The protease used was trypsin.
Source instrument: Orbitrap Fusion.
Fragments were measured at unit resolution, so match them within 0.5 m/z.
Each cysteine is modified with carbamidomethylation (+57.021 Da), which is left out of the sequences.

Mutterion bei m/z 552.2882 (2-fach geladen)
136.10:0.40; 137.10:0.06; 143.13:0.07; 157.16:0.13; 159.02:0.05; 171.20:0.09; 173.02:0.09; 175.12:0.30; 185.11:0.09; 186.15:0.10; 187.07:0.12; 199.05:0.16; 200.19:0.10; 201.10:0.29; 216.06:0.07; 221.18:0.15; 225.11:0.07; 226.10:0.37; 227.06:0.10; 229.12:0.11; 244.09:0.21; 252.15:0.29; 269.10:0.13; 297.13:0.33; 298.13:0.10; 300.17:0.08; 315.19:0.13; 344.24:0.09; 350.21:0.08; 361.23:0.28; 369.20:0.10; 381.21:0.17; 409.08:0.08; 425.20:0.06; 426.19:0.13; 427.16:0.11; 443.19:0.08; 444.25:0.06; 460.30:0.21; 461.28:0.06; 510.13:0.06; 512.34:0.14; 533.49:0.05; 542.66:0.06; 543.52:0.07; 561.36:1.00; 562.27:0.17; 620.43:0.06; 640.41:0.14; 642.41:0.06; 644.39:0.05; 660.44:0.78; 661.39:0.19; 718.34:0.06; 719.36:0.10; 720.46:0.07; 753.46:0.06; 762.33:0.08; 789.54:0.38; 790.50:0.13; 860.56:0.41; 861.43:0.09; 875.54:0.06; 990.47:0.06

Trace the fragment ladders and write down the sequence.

The precursor at m/z 552.2882, charge 2+, has a neutral mass of 1102.562 Da.

Take water plus a proton (19.018) as the start and read the y series from the C-terminus:
y1 175.12: +156.10 = R
y(n) 361.23: +186.11 = tentatively W, or A + D, or E + G, or S + V, order unknown
y(n) 460.30: +99.07 = V
y(n) 561.36: +101.06 = T
y(n) 660.44: +99.08 = V
y(n) 789.54: +129.10 = E
y(n) 860.56: +71.02 = A
The gap from the last y ion to the whole peptide (MH+) is 243.01, which corresponds to tentatively D + K/Q, or E + N, or G + W, or R + S, order unknown

b-ion ladder, read starting at the N-terminus, from a single proton (1.007):
b2 244.09: +243.08 = tentatively D + K/Q, or E + N, or G + W, or R + S, order unknown
b3 315.19: +71.10 = A
b(n) 644.39: +329.20 = an open gap

Partial sequence: <243.08>AEVTV<186.11>R.

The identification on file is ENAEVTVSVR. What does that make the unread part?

- EN: calculated 243.086, observed 243.08
- SV: calculated 186.100, observed 186.11
The peptide's calculated mass is 1102.562 Da.

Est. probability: 0.99
Peak identities:
y1	175.12
y3	361.23
y4	460.30
y5	561.36
y6	660.44
y7	789.54
y8	860.56
b2	244.09
b3	315.19
b6	644.39
y1-H2O	157.16
y3-NH3	344.24
y4-NH3	443.19
y6-H2O	642.41
b2-H2O	226.10
b3-H2O	297.13
b4-H2O	426.19
a2	216.06
y4 M+1	461.28
y5 M+1	562.27
y6 M+1	661.39
y7 M+1	790.50
y8 M+1	861.43